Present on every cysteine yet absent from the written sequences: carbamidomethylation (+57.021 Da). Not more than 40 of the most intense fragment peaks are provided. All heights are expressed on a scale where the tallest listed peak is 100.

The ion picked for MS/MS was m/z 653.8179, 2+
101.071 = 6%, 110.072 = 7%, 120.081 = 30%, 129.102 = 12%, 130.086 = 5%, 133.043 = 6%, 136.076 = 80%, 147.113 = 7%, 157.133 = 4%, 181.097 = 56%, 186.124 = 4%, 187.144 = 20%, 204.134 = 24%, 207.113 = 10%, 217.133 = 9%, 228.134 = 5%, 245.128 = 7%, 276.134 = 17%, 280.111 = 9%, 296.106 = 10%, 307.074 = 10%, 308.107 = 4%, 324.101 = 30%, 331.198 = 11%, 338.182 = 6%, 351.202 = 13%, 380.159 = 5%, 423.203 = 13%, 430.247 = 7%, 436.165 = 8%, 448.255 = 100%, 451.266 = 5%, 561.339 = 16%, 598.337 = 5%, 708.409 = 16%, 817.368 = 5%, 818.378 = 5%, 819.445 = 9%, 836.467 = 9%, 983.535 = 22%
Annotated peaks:
- 101.071: imm. Q
- 120.081: imm. F
- 129.102: y1-H2O
- 130.086: y1-NH3
- 133.043: imm. C(cam)
- 136.076: imm. Y
- 147.113: y1
- 186.124: y2-H2O
- 204.134: y2
- 217.133: PF-CO internal
- 245.128: PF internal
- 276.134: FQ internal
- 280.111: CF-CO internal
- 296.106: a2
- 308.107: CF internal
- 324.101: b2
- 351.202: y3
- 423.203: FQF internal
- 430.247: y4-H2O
- 436.165: CFQ internal
- 448.255: y4
- 561.339: y5
- 708.409: y6
- 819.445: y7-NH3
- 836.467: y7
- 983.535: y8
Peptide call: YCFQFLPFGK
Conf.: almost certain
Modifications: only the fixed ones
Monoisotopic mass: 1305.6216 Da
Precursor mass error: -0.3 ppm
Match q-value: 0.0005
Precursor neutral mass: 1305.621 Da
Peptide ends: one end was not made by the enzyme

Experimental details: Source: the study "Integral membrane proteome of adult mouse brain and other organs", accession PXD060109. In terms of species, the sample is from Mus musculus. Sample details: genotype: wild type; material: heart; extract: integral membrane fraction (carbonate-extracted); time: adult. Protein cleavage by trypsin.